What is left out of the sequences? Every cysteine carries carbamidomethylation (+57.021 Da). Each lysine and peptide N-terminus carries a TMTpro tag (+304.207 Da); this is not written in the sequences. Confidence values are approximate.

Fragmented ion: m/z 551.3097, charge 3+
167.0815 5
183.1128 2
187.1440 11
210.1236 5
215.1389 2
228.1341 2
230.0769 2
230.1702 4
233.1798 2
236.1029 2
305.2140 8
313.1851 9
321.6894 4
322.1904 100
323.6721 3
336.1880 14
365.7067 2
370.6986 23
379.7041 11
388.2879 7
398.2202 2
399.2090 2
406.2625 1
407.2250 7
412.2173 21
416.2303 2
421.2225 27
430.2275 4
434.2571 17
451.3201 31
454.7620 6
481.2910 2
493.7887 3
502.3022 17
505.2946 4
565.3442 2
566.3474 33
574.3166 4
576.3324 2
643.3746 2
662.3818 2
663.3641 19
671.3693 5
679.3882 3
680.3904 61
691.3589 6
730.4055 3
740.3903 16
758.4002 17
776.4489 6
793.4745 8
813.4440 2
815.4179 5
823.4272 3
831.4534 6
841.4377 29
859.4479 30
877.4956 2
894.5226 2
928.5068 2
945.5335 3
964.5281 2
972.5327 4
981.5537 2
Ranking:
1. EAS(-18.01)PSTLNDK (prob. 85%)
Error: -0.1 ppm
Share of listed intensity explained: 52%
Backbone bonds with an ion: 9 of 9
From protein: Ataxin-1 (ATXN1, P54253)
Organism: Homo sapiens
Observed mass: 1650.907 Da
Annotated peaks: 451.32: y1, 566.35: y2, 680.39: y3, 793.47: y4, 894.52: y5, 981.55: y6, 434.26: b1, 505.29: b2, 574.32: b3, 671.37: b4, 758.40: b5, 859.45: b6, 972.53: b7, 662.38: y3-H2O, 663.36: y3-NH3, 776.45: y4-NH3, 877.50: y5-NH3, 964.53: y6-NH3, 740.39: b5-H2O, 841.44: b6-H2O, 406.26: a1, 643.37: a4, 730.41: a5, 831.45: a6, 167.08: S(-18.01)P internal, 187.14: TL-CO internal, 215.14: TL internal, 228.13: LN internal, 230.08: ND internal, 305.21: intact tag

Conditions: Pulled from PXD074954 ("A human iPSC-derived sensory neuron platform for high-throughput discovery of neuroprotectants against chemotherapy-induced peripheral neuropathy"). The origin of the sample is Homo sapiens. Sample details: run type: fraction series; extract: Fe-NTA phosphopeptide enrichment; fraction: 21. Digestion: trypsin. Precursors were fragmented using HCD; instrument: Orbitrap Ascend.